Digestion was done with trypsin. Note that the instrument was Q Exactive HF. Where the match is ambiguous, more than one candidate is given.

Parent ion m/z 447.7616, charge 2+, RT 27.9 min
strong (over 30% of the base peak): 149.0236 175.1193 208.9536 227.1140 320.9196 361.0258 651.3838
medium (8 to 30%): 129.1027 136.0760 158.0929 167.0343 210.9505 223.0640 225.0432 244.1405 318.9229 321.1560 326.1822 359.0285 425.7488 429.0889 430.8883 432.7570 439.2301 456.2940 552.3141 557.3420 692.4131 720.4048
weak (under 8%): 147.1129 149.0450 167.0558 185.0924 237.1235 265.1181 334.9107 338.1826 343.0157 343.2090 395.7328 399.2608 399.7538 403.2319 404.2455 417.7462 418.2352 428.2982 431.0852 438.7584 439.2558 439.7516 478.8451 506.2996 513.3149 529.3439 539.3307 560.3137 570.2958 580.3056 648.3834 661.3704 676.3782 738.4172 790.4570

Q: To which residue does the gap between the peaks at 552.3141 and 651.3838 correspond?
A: The two peaks differ by 99.0697; this matches valine (V), residue mass 99.0684.

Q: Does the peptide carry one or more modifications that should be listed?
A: No modifications to list.

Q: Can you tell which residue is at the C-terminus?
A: Arginine (R)

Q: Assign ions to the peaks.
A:
y1 +R 175.12
y2 +Y 338.18
y3 +T 439.23
y4 +I 552.31
y5 +V 651.38
y6(2+) +R 404.25
b2 +SR 244.14
b3 +V 343.21
b4 +I 456.29
b5 +T 557.34
b6 +Y 720.40
y1-NH3 158.09
y2-NH3 321.16
y6-NH3 790.46
y6-NH3(2+) 395.73
b2-NH3 227.11
b3-NH3 326.18
b5-H2O 539.33
a4 428.30
a5 529.34
a6 692.41
p-H2O(2+) 438.76
Imm-Y 136.08

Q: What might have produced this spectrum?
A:
#1 SRVITYR (0.99)

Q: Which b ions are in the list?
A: b2, b3, b4, b5 and b6.